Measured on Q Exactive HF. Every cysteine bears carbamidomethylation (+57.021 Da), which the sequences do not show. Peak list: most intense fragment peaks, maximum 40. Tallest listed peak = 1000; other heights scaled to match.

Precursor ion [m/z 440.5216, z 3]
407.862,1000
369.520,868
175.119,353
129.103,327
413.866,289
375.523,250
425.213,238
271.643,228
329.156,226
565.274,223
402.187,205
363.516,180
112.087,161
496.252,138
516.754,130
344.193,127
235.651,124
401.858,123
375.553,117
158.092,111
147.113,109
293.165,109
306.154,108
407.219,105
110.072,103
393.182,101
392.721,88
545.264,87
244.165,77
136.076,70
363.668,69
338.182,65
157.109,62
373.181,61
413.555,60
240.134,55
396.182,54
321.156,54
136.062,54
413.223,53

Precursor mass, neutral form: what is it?
From (m/z − 1.00728) × 3 we get 1318.543 Da.

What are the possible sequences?
DGGRRDS(+79.97)ASYR
Posterior probability: 0.98

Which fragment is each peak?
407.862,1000 precursor-98(3+)
369.520,868 ?
175.119,353 y1
129.103,327 ?
413.866,289 ?
375.523,250 ?
425.213,238 y3
271.643,228 b5(2+)
329.156,226 b6(2+)
565.274,223 y5-98
402.187,205 ?
363.516,180 ?
112.087,161 immonium R-17
496.252,138 y4
516.754,130 ?
344.193,127 ?
235.651,124 ?
401.858,123 ?
375.553,117 ?
158.092,111 y1-17
147.113,109 ?
293.165,109 ?
306.154,108 ?
407.219,105 ?
110.072,103 ?
393.182,101 ?
392.721,88 ?
545.264,87 ?
244.165,77 ?
136.076,70 immonium Y
363.668,69 b7-98(2+)
338.182,65 y2
157.109,62 y1-18
373.181,61 ?
413.555,60 ?
240.134,55 ?
396.182,54 ?
321.156,54 y2-17
136.062,54 ?
413.223,53 ?

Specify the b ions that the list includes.
b5 and b6.

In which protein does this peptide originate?
Probable ATP-dependent RNA helicase DDX17 (DDX17, Q92841), residues 593 to 603.

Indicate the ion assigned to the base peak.
m/z 407.862 is due to precursor-98(3+), that is, the whole peptide after loss of phosphoric acid.